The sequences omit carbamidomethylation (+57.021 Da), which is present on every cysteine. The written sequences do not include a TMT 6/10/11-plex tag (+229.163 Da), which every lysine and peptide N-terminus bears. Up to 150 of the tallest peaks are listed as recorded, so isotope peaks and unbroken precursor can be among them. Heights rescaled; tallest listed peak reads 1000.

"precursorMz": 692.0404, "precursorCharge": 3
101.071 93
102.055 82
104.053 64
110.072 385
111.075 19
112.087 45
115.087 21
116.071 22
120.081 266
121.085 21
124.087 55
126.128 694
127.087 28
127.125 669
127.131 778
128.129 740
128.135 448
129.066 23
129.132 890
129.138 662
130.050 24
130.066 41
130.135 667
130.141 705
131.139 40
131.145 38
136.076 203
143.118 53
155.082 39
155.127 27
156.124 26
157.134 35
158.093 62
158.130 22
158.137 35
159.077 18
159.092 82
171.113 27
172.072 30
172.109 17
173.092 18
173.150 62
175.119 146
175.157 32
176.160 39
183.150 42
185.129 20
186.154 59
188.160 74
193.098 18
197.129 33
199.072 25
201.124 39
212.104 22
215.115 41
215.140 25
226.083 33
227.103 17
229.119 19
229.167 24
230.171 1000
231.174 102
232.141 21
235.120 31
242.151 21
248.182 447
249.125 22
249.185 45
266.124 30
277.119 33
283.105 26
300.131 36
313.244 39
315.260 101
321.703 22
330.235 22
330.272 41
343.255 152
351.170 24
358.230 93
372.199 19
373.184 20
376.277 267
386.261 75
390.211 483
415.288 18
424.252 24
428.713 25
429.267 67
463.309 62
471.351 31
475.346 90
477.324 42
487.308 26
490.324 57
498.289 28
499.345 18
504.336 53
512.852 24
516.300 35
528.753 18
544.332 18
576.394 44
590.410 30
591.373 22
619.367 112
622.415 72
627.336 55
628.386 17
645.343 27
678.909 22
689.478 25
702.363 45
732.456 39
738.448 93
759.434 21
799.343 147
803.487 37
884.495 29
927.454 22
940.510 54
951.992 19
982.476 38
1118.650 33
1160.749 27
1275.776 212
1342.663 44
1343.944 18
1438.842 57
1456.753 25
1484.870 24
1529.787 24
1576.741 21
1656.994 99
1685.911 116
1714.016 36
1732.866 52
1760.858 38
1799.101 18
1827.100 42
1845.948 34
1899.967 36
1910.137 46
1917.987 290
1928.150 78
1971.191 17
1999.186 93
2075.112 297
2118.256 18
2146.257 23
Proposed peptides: {"LFELAKDYMN[+0.9840]GTGR": 0.99}
Theoretical neutral mass: 2073.0971 Da
Error: +1.1 ppm
Matched intensity: 64%
Source protein: Nicotinamide/nicotinic acid mononucleotide adenylyltransferase 1 (NMNAT1, Q9HAN9)
Organism: Homo sapiens
Precursor neutral mass: 2073.099 Da
Stretches of unproven order: M9-N10, G11-T12
Ion assignments: 175.119 -> y(1), 232.141 -> y(2), 390.211 -> y(4), 799.343 -> y(7), 1342.663 -> y(10), 343.255 -> b(1), 490.324 -> b(2), 619.367 -> b(3), 732.456 -> b(4), 803.487 -> b(5), 1160.749 -> b(6), 1275.776 -> b(7), 1438.842 -> b(8), 158.093 -> y(1)-NH3, 215.115 -> y(2)-NH3, 372.199 -> y(4)-H2O, 373.184 -> y(4)-NH3, 315.260 -> a(1), 591.373 -> a(3), 544.332 -> internal AKD, 102.055 -> immonium E, 104.053 -> immonium M, 112.087 -> immonium R-NH3, 120.081 -> immonium F, 136.076 -> immonium Y, 230.171 -> tag ion, 126.128 -> reporter ion, 127.125 -> reporter ion, 127.131 -> reporter ion, 128.129 -> reporter ion, 128.135 -> reporter ion, 129.132 -> reporter ion, 129.138 -> reporter ion, 130.135 -> reporter ion, 130.141 -> reporter ion, 131.139 -> reporter ion, 131.145 -> reporter ion, 121.085 -> immonium F isotope, 231.174 -> tag ion isotope

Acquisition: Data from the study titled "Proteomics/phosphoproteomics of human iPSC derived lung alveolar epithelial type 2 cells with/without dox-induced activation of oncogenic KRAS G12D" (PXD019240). Taxon: Homo sapiens. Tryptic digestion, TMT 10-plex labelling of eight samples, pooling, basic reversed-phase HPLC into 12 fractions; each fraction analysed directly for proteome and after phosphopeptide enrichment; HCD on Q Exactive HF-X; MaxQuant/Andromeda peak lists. Sample details: strain: iPSC line with NKX2-1 GFP and SFTPC tdTomato reporters; material: iPSC-derived alveolar epithelial type 2 cells; genotype: doxycycline-inducible KRAS G12D in AAVS1; extract: whole proteome; tmt mix: doxycycline vs vehicle. Protein cleavage by trypsin. MS used: Q Exactive HF-X. Charge deconvolution was applied to those fragments whose charge was readable.